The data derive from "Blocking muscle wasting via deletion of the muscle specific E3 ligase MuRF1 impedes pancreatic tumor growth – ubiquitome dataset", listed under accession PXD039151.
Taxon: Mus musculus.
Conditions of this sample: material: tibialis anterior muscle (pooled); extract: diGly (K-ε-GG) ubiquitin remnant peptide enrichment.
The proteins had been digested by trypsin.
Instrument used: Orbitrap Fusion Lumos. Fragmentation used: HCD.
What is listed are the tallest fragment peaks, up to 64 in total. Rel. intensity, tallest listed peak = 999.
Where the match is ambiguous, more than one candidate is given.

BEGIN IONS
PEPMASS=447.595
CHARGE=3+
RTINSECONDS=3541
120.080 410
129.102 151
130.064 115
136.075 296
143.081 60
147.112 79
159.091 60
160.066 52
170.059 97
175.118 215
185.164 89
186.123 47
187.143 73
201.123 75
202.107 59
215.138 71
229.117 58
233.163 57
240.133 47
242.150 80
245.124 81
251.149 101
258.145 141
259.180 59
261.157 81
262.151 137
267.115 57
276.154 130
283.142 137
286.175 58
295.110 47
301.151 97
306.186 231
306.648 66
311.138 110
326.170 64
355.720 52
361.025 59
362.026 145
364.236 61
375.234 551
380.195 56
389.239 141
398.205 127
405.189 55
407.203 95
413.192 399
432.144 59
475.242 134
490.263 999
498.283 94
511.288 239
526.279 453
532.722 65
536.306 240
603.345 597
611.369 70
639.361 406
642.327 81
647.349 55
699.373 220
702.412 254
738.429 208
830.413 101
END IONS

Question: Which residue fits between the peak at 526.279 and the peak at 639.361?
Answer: The interval measures 113.082 and matches leucine or isoleucine (L/I), residue mass 113.084.

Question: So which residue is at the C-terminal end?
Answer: Residue: arginine (R).

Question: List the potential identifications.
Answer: FQHLIVLDLSR
Chance of being right: 99%

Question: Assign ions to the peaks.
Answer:
y_1 +R: 175.118
y_2 +S: 262.151
y_3 +L: 375.234
y_4 +D: 490.263
y_5 +L: 603.345
y_6 +V: 702.412
b_3 +FQH: 413.192
b_4 +L: 526.279
b_5 +I: 639.361
b_6 +V: 738.429
y_2-NH3: 245.124
a_4: 498.283
a_5: 611.369
internal-LS: 201.123
internal-LD: 229.117
internal-HL: 251.149
internal-HLI: 364.236
immonium F: 120.080

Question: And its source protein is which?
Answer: Leucine-rich repeat-containing protein 39 (Lrrc39, Q8BGI7), residues 105 to 115.